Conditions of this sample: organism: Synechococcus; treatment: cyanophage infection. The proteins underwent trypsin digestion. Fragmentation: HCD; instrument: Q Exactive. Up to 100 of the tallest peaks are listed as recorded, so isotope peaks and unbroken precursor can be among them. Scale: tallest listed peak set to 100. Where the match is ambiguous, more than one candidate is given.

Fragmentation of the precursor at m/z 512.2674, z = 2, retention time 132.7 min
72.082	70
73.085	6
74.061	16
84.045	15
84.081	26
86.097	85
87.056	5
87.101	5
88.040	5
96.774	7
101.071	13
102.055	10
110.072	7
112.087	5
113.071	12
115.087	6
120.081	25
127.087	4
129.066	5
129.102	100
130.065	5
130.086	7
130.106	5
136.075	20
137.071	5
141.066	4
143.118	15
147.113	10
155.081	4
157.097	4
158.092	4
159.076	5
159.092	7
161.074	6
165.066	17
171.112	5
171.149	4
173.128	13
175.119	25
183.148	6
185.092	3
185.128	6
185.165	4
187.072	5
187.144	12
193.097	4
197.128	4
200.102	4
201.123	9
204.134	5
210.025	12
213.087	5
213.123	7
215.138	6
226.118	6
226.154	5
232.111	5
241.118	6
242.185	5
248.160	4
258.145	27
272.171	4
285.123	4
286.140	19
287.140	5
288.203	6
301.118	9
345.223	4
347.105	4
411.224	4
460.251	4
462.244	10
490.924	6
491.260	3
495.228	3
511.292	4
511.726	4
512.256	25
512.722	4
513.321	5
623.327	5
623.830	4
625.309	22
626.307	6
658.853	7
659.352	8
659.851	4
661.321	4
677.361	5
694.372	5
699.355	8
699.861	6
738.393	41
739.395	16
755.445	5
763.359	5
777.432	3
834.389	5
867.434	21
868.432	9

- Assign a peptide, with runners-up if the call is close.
  (+57.02)-VEIYTWR - 85%

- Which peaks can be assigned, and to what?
  imm V 72.08 | imm V M+1 73.09 | imm T 74.06 | imm E-H2O 84.05 | imm L/I 86.10 | imm L/I M+1 87.10 | imm E 102.06 | imm R-NH3 112.09 | a1 129.10 | a1 M+1 130.11 | imm Y 136.08 | b1 157.10 | y1-NH3 158.09 | imm W 159.09 | y1 175.12 | a2 258.15 | b2 286.14 | y3 462.24 | y4 625.31 | y4 M+1 626.31 | y5 738.39 | y5 M+1 739.40 | y6 867.43 | y6 M+1 868.43

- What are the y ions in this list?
  y1, y3, y4, y5 and y6.

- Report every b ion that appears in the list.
  b1 and b2.

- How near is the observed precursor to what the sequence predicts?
  Error +1.7 ppm vs. calculated m/z 512.2665.

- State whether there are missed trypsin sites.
  There are none.